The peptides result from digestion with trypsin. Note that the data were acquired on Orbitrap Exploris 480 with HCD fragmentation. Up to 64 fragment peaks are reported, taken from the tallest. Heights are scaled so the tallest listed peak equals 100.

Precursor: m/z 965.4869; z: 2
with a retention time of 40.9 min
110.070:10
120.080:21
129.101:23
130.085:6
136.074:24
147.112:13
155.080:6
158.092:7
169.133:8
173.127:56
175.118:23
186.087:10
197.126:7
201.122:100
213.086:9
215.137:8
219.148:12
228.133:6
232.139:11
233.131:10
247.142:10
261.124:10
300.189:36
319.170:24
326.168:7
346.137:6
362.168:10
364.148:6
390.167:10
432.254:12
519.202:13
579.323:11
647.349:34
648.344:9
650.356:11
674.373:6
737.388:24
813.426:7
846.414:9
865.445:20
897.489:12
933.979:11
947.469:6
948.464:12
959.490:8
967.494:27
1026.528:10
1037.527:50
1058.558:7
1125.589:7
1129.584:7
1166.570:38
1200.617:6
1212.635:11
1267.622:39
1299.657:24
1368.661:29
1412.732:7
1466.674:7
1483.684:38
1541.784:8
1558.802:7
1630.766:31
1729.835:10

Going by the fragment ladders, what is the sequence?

Precursor record: m/z 965.4869 | charge 2+ | neutral mass 1928.959 Da.

y fragments, read from the C-terminus, starting with one water and one proton (19.018):
y1 175.118: +156.100 = R
y2 232.139: +57.021 = G
y3 319.170: +87.031 = S
y4 432.254: +113.084 = L/I
y5 579.323: +147.069 = F
y6 650.356: +71.033 = A
y7 737.388: +87.032 = S
y8 865.445: +128.057 = Q
y10 1037.527: +172.082 = perhaps A + T (order unknown)
y11 1166.570: +129.043 = E
y12 1267.622: +101.052 = T
y13 1368.661: +101.039 = T
y14 1483.684: +115.023 = D
y15 1630.766: +147.082 = F
y16 1729.835: +99.069 = V
Remainder from the last y ion to MH+: 200.13 = perhaps L/I + S, or T + V (order unknown)

Starting from a proton (1.007), the b series reads from the N-terminus:
b2 201.122: +200.115 = perhaps L/I + S, or T + V (order unknown)
b3 300.189: +99.067 = V

That gives {200.115}VFDTTE{172.082}QSAFLSGR; these steps do not settle the rest. Any L could be I.

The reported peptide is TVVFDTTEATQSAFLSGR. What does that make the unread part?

The gap of 200.115 is TV, calculated 200.116.
The gap of 172.082 is AT, calculated 172.085.
Peptide mass: 1928.948 Da (calculated).

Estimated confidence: secure
Identified fragments: 201.122 -> b2, 173.127 -> a2, 1037.527 -> y10, 1267.622 -> y12, 1483.684 -> y14, 1166.570 -> y11, 300.189 -> b3, 1630.766 -> y15, 1368.661 -> y13, 319.170 -> y3, 737.388 -> y7, 175.118 -> y1, 120.080 -> immonium F, 865.445 -> y8, 432.254 -> y4, 219.148 -> int. VF-CO, 650.356 -> y6, 579.323 -> y5, 232.139 -> y2, 362.168 -> int. VFD, 1729.835 -> y16, 247.142 -> int. VF, 1466.674 -> y14-NH3, 158.092 -> y1-NH3, 346.137 -> int. FDT-H2O, 364.148 -> int. FDT